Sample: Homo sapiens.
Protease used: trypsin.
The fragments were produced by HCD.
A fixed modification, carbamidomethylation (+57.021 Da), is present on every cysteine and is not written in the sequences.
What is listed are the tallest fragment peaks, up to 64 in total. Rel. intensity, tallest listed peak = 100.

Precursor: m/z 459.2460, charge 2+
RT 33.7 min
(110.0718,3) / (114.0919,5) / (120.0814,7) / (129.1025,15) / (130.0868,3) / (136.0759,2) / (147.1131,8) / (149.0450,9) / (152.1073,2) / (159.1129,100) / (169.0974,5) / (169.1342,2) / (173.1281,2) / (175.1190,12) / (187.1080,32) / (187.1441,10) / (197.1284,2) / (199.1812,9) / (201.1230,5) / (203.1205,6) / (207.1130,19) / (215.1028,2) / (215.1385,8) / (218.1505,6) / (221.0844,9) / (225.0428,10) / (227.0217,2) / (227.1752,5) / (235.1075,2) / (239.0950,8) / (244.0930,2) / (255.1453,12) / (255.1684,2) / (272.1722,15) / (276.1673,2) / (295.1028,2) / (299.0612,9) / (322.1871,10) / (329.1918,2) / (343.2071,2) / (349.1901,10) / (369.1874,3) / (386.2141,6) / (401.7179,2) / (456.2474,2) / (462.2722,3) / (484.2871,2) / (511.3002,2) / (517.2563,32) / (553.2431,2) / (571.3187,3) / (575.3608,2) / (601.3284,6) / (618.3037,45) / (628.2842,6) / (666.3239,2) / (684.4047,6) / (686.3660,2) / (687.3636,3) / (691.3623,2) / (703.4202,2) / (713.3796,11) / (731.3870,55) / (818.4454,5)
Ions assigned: 175.1190: y1 +R, 272.1722: y2 +P, 386.2141: y3 +N, 517.2563: y4 +M, 618.3037: y5 +T, 731.3870: y6 +L, 187.1080: b2 +SV, 255.1453: y2-NH3, 369.1874: y3-NH3, 713.3796: y6-H2O, 169.0974: b2-H2O, 159.1129: a2, 187.1441: internal LT-CO, 197.1284: internal LT-H2O, 215.1385: internal LT
Putative peptide: SVLTMNPR, probability 99%
Calculated monoisotopic mass: 916.4800 Da
Precursor error: -2.8 ppm
Cleavages seen: 6 of 7
Measured neutral mass: 916.477 Da
Residues whose order the peaks leave open: S1-V2